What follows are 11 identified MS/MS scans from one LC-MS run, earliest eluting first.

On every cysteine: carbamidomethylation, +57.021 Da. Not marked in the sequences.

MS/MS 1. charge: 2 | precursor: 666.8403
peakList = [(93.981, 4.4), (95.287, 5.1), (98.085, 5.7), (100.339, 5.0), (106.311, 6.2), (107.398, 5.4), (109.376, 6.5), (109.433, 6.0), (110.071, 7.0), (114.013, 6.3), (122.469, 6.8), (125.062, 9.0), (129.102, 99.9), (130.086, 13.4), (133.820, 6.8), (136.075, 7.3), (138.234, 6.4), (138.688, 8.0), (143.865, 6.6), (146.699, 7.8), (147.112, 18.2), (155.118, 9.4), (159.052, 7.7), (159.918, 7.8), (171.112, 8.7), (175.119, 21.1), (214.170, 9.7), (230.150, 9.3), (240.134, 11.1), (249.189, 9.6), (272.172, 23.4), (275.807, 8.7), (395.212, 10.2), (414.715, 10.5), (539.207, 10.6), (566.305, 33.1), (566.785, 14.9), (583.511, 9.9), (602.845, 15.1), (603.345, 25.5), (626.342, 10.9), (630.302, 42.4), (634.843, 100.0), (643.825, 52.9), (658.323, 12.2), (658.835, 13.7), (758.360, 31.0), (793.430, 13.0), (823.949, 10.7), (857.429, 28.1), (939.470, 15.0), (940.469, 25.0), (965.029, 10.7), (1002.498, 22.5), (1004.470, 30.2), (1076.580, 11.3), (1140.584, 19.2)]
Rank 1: KTVM(+15.99)VQPNM(+15.99)PR 99%
Precursor mass error: -2.2 ppm
Explained intensity: 41%
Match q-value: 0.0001
Residues the ladder does not order: K1-T2, P7-M9
Peaks accounted for:
m/z 175.119: y1
m/z 230.150: b2
m/z 272.172: y2
m/z 566.305: y5-CH4SO
m/z 630.302: y5
m/z 634.843: prec-CH4SO 2+
m/z 658.323: prec-NH3 2+
m/z 758.360: y6
m/z 793.430: y7-CH4SO
m/z 857.429: y7
m/z 940.469: y8-CH4SO
m/z 1004.470: y8
m/z 1140.584: y10-CH4SO

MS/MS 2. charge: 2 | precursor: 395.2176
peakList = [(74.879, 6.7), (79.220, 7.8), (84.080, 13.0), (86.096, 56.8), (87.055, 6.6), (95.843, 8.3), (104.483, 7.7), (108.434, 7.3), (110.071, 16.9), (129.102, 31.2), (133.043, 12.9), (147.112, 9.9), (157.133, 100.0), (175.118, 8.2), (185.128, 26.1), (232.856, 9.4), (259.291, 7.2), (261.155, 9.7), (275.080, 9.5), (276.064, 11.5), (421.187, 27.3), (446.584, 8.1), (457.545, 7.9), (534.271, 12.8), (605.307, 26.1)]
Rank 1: AIALCNK 99%
Precursor mass error: -1.0 ppm
Explained intensity: 76%
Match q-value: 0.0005
Residues the ladder does not order: A1-I2
Peaks accounted for:
m/z 84.080: imm. K-NH3
m/z 86.096: imm. L/I
m/z 87.055: imm. N
m/z 129.102: y1-H2O
m/z 133.043: imm. C(cam)
m/z 147.112: y1
m/z 157.133: a2
m/z 185.128: b2
m/z 261.155: y2
m/z 275.080: int CN
m/z 421.187: y3
m/z 534.271: y4
m/z 605.307: y5

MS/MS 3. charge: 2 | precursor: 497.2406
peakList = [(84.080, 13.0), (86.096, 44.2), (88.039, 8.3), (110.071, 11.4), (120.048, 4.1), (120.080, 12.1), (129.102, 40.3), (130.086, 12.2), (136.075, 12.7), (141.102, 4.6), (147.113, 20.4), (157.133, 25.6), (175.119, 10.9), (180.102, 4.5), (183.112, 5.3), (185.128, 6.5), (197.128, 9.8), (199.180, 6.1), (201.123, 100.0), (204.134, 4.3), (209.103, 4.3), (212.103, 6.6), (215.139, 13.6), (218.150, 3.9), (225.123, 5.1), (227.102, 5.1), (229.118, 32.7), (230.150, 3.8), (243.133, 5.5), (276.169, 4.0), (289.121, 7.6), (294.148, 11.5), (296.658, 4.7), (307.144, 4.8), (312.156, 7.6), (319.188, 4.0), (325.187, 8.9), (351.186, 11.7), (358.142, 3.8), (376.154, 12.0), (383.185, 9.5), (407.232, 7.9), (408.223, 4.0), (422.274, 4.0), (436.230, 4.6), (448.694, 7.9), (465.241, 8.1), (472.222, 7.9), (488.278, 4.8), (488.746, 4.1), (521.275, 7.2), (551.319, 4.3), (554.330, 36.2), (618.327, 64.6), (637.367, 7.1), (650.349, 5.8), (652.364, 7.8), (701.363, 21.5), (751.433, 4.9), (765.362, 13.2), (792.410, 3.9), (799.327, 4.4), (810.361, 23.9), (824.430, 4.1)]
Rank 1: DIM(+15.99)PNIM(+15.99)K 99%
Precursor mass error: -0.4 ppm
Explained intensity: 65%
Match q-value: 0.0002
Residues the ladder does not order: D1-I2
Peaks accounted for:
m/z 84.080: imm. K-NH3
m/z 86.096: imm. L/I
m/z 88.039: a1
m/z 129.102: y1-H2O
m/z 130.086: y1-NH3
m/z 147.113: y1
m/z 201.123: a2
m/z 212.103: int PN
m/z 229.118: b2
m/z 230.150: y2-CH4SO
m/z 294.148: y2
m/z 312.156: b3-CH4SO
m/z 325.187: int PNI
m/z 351.186: y6-CH4SO 2+
m/z 358.142: b3-H2O
m/z 376.154: b3
m/z 383.185: y6 2+
m/z 407.232: y3
m/z 465.241: prec-CH4SO 2+
m/z 472.222: int IM(+15.99)PN
m/z 521.275: y4
m/z 554.330: y5-CH4SO
m/z 618.327: y5
m/z 701.363: y6-CH4SO
m/z 765.362: y6
Likely co-fragmented peptide: ELVTEFKK, 2+, precursor 497.28. Ions: b2 243.133, y3 422.274, y4 551.319, y5 652.364, y6 751.433

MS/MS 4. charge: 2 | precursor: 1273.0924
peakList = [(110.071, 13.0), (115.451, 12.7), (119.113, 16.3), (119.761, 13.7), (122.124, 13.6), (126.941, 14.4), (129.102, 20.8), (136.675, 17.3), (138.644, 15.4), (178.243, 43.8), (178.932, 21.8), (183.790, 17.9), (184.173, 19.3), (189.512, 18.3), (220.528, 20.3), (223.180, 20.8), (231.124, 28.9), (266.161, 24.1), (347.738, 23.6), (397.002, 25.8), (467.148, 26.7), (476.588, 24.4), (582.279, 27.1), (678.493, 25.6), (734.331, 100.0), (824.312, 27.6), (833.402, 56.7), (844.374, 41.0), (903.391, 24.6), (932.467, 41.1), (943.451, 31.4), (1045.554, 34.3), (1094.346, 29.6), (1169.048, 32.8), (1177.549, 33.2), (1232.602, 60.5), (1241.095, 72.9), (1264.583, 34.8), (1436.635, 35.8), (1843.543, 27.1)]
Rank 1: KHCGVFDVSHM(+15.99)GEIVVSGNEAEK 90%
Precursor mass error: -1.4 ppm
Explained intensity: 45%
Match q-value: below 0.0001
Species: Prevotella intermedia
Residues the ladder does not order: K1-H2, C3-V5, F6-D7, S9-E13, S17-K23
Peaks accounted for:
m/z 110.071: imm. H
m/z 129.102: y1-H2O
m/z 266.161: b2
m/z 582.279: b5
m/z 734.331: y7
m/z 833.402: y8
m/z 844.374: b7
m/z 932.467: y9
m/z 943.451: b8
m/z 1045.554: y10
m/z 1241.095: prec-CH4SO 2+
m/z 1264.583: prec-NH3 2+
m/z 1436.635: b13-CH4SO

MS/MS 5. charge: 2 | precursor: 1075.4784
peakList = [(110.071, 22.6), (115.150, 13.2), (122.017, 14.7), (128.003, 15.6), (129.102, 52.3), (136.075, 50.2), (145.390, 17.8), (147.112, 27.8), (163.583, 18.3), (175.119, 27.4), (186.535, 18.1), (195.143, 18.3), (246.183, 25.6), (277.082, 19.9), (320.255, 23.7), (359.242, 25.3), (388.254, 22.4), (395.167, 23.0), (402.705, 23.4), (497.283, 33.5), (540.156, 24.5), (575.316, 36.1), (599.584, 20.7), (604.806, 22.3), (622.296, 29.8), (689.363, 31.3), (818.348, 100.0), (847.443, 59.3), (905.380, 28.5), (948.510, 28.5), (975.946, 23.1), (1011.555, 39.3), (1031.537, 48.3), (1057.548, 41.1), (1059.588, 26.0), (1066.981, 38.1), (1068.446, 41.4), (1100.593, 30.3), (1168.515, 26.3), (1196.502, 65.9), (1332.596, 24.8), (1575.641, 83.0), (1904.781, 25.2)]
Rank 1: RYGYYDSYQYTDASGNVK 90%
Precursor mass error: +1.6 ppm
Explained intensity: 41%
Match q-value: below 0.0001
Residues the ladder does not order: R1-D6, Y10-D12, A13-N16
Peaks accounted for:
m/z 129.102: y1-H2O
m/z 136.075: imm. Y
m/z 147.112: y1
m/z 246.183: y2
m/z 575.316: y6
m/z 818.348: b6
m/z 905.380: b7
m/z 1068.446: b8
m/z 1168.515: a9
m/z 1196.502: b9
m/z 1575.641: b12
m/z 1904.781: b16

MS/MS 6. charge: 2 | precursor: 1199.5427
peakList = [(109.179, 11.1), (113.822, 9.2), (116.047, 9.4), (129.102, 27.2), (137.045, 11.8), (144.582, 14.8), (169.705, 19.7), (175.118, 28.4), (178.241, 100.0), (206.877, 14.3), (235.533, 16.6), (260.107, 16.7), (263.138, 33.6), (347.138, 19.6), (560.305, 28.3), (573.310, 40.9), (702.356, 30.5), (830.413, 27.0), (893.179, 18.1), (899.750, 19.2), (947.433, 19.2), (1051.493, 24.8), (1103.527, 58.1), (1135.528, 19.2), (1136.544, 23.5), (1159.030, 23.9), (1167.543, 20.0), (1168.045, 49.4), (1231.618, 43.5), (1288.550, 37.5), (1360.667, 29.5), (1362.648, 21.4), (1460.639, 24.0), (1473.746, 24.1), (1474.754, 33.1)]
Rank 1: YANGNM(+15.99)EELEKCLQEAQAQR 90%
Precursor mass error: +0.8 ppm
Explained intensity: 41%
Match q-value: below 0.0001
Species: Prevotella intermedia
Residues the ladder does not order: Y1-E8, C12-L13, A16-Q19
Peaks accounted for:
m/z 175.118: y1
m/z 573.310: y5
m/z 702.356: y6
m/z 830.413: y7
m/z 1103.527: y9
m/z 1167.543: prec-CH4SO 2+
m/z 1168.045: prec-CH4SO 2+ 13C
m/z 1231.618: y10
m/z 1360.667: y11
m/z 1473.746: y12
m/z 1474.754: y12 13C

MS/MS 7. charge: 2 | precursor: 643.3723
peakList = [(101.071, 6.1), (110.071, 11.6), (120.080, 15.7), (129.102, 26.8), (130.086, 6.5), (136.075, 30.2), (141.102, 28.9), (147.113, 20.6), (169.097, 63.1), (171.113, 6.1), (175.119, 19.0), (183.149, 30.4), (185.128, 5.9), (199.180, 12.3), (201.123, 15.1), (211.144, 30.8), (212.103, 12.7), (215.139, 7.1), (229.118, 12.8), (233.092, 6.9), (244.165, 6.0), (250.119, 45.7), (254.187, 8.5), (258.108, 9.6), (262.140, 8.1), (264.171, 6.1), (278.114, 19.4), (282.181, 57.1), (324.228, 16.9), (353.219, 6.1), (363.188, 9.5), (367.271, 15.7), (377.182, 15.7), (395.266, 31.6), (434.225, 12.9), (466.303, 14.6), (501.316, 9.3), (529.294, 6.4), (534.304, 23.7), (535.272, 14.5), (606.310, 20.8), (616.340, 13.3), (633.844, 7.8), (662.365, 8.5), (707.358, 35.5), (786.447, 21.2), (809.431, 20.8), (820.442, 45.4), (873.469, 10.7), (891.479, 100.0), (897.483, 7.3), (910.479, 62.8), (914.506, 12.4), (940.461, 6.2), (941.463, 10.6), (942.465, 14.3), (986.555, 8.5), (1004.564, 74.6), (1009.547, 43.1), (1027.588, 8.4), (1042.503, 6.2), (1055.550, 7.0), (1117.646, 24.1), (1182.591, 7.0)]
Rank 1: APIIALTATATDK 99%
Precursor mass error: +0.9 ppm
Explained intensity: 57%
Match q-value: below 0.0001
Residues the ladder does not order: A1-P2
Peaks accounted for:
m/z 129.102: y1-H2O
m/z 130.086: y1-NH3
m/z 141.102: a2
m/z 147.113: y1
m/z 169.097: b2
m/z 183.149: int PI-CO
m/z 185.128: int IA
m/z 211.144: int PI
m/z 215.139: int LT
m/z 254.187: a3
m/z 262.140: y2
m/z 264.171: b3-H2O
m/z 282.181: b3
m/z 324.228: int PII
m/z 363.188: y3
m/z 367.271: a4
m/z 395.266: b4
m/z 434.225: y4
m/z 466.303: b5
m/z 535.272: y5
m/z 606.310: y6
m/z 707.358: y7
m/z 820.442: y8
m/z 873.469: y9-H2O
m/z 891.479: y9
m/z 986.555: y10-H2O
m/z 1004.564: y10
m/z 1117.646: y11

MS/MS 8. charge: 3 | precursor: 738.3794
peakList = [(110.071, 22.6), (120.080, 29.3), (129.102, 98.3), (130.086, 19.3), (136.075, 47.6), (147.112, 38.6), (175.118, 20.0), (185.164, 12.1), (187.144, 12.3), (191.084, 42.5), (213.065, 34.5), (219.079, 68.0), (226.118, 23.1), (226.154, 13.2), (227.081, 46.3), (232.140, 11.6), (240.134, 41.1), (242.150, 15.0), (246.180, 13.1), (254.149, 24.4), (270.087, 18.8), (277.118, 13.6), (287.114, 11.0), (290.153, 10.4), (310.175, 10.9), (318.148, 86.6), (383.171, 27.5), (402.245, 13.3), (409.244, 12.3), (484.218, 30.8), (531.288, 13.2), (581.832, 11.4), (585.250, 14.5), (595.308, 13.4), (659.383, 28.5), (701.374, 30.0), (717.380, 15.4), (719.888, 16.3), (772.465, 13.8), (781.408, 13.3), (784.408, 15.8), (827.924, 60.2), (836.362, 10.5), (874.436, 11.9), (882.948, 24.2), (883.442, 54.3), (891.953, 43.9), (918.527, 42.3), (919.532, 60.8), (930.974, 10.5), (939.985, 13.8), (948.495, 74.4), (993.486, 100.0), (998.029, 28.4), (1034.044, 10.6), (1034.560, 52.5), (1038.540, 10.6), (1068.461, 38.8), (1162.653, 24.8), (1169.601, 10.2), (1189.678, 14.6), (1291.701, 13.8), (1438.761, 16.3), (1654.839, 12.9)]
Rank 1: M(+15.99)AVIQSEFEKDFIKENLR 99%
Precursor mass error: -1.6 ppm
Explained intensity: 50%
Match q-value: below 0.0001
Residues the ladder does not order: M1-A2, N16-L17
Peaks accounted for:
m/z 120.080: imm. F
m/z 175.118: y1
m/z 191.084: a2
m/z 219.079: b2
m/z 242.150: int IQ
m/z 254.149: b3-CH4SO
m/z 277.118: int EF
m/z 290.153: a3
m/z 318.148: b3
m/z 402.245: y3
m/z 531.288: y4
m/z 581.832: y9 2+
m/z 659.383: y5
m/z 719.888: y11 2+
m/z 772.465: y6
m/z 784.408: y12 2+
m/z 827.924: y13 2+
m/z 882.948: y14-H2O 2+
m/z 883.442: y14-NH3 2+
m/z 891.953: y14 2+
m/z 919.532: y7
m/z 939.985: y15-NH3 2+
m/z 948.495: y15 2+
m/z 998.029: y16 2+
m/z 1034.560: y8
m/z 1162.653: y9
m/z 1291.701: y10
m/z 1438.761: y11
m/z 1654.839: y13

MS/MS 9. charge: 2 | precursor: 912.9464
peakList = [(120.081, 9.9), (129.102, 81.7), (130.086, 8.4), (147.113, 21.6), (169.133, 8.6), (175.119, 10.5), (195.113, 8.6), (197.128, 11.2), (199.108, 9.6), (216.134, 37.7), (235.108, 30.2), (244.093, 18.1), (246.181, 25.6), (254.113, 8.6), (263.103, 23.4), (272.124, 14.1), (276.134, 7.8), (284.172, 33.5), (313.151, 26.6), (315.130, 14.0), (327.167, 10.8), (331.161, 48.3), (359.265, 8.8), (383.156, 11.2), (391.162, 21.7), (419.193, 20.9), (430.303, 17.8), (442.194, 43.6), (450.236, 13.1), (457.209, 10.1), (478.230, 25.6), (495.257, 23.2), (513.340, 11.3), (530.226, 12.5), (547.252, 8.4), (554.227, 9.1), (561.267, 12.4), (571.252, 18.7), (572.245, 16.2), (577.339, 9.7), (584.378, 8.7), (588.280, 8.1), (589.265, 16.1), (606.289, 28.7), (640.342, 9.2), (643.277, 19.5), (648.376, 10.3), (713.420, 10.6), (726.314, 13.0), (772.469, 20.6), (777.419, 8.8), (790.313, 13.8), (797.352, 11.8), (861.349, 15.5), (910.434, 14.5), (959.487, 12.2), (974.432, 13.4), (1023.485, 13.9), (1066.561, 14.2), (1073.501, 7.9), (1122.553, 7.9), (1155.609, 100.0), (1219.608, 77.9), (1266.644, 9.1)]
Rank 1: SKDFQPVMDEAM(+15.99)ALVK 99%
Precursor mass error: -0.8 ppm
Explained intensity: 57%
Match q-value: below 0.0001
Species: Prevotella intermedia
Residues the ladder does not order: S1-K2, M8-D9
Peaks accounted for:
m/z 120.081: imm. F
m/z 129.102: y1-H2O
m/z 130.086: y1-NH3
m/z 147.113: y1
m/z 199.108: b2-NH3
m/z 216.134: b2
m/z 246.181: y2
m/z 313.151: b3-H2O
m/z 331.161: b3
m/z 359.265: y3
m/z 391.162: int DFQ
m/z 430.303: y4
m/z 450.236: a4
m/z 478.230: b4
m/z 513.340: y5-CH4SO
m/z 577.339: y5
m/z 584.378: y6-CH4SO
m/z 588.280: b5-H2O
m/z 589.265: b10 2+
m/z 606.289: b5
m/z 643.277: int PVMDEA
m/z 648.376: y6
m/z 713.420: y7-CH4SO
m/z 777.419: y7
m/z 959.487: y9-CH4SO
m/z 1023.485: y9
m/z 1122.553: y10
m/z 1155.609: y11-CH4SO
m/z 1219.608: y11

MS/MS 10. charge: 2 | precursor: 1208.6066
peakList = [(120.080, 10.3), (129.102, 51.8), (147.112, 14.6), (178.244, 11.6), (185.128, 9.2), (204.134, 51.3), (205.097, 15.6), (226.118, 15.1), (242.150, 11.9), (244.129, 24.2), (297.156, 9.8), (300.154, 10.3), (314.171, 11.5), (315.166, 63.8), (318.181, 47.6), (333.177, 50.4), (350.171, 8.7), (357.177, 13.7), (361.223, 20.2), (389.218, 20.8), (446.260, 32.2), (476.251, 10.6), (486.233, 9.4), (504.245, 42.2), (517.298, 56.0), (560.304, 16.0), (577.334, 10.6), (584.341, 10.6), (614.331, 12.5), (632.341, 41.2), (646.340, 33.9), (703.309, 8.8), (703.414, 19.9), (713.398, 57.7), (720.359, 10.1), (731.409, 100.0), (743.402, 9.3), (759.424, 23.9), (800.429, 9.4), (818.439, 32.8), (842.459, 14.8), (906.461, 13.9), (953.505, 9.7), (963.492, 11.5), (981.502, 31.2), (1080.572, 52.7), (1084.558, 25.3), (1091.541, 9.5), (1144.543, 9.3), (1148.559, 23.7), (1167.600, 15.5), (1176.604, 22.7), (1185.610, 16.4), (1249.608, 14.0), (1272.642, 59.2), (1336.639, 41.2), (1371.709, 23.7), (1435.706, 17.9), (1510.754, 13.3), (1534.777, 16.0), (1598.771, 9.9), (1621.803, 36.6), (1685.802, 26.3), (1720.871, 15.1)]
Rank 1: FGLADKVSYVSTGGGAM(+15.99)LEAIEGK 99%
Precursor mass error: -0.2 ppm
Explained intensity: 93%
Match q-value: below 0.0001
Species: Prevotella intermedia
Residues the ladder does not order: F1-G2
Peaks accounted for:
m/z 120.080: imm. F
m/z 129.102: y1-H2O
m/z 147.112: y1
m/z 185.128: int LA
m/z 204.134: y2
m/z 205.097: b2
m/z 242.150: int GLA
m/z 244.129: int DK
m/z 300.154: int LAD
m/z 314.171: int LEA
m/z 315.166: y3-H2O
m/z 318.181: b3
m/z 333.177: y3
m/z 350.171: int VSY
m/z 357.177: int GLAD
m/z 361.223: a4
m/z 389.218: b4
m/z 446.260: y4
m/z 476.251: a5
m/z 486.233: b5-H2O
m/z 504.245: b5
m/z 517.298: y5
m/z 614.331: b6-H2O
m/z 632.341: b6
m/z 646.340: y6
m/z 703.414: a7
m/z 713.398: b7-H2O
m/z 720.359: b15 2+
m/z 731.409: b7
m/z 759.424: y7
m/z 800.429: b8-H2O
m/z 818.439: b8
m/z 842.459: y8-CH4SO
m/z 906.461: y8
m/z 953.505: a9
m/z 963.492: b9-H2O
m/z 981.502: b9
m/z 1080.572: b10
m/z 1084.558: y12-CH4SO
m/z 1091.541: y11
m/z 1148.559: y12
m/z 1167.600: b11
m/z 1176.604: prec-CH4SO 2+
m/z 1185.610: y13-CH4SO
m/z 1249.608: y13
m/z 1272.642: y14-CH4SO
m/z 1336.639: y14
m/z 1371.709: y15-CH4SO
m/z 1435.706: y15
m/z 1510.754: b16
m/z 1534.777: y16-CH4SO
m/z 1598.771: y16
m/z 1621.803: y17-CH4SO
m/z 1685.802: y17
m/z 1720.871: y18-CH4SO

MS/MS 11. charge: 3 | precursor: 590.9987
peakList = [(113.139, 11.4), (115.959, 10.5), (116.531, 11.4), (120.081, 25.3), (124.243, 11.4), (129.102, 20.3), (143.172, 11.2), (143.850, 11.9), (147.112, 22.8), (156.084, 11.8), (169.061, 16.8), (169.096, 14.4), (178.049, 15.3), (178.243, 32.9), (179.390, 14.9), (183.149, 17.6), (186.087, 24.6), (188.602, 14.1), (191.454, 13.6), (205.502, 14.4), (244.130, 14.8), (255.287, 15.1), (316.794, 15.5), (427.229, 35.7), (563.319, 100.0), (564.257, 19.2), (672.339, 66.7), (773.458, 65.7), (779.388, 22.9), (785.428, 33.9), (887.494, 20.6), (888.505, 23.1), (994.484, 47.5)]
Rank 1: KDPVTMLVNPLPATFK 90%
Precursor mass error: -0.4 ppm
Explained intensity: 50%
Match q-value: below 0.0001
Residues the ladder does not order: K1-D2, P3-M6, P10-L11, P12-F15
Peaks accounted for:
m/z 120.081: imm. F
m/z 129.102: y1-H2O
m/z 147.112: y1
m/z 169.096: int PA
m/z 244.130: b2
m/z 563.319: y5
m/z 672.339: b6
m/z 773.458: y7
m/z 785.428: b7
m/z 887.494: y8
m/z 888.505: y8 13C

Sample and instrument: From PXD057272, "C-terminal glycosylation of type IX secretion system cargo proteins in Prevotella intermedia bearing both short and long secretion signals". organism=Prevotella intermedia ATCC 25611 = DSM 20706. Conditions of this sample: strain: ATCC 25611; medium: brain-heart infusion and tryptic soy broth with hemin, vitamin K and cysteine; time: 24 h growth. Proteolysis: trypsin. Acquisition instrument: Orbitrap Fusion Lumos.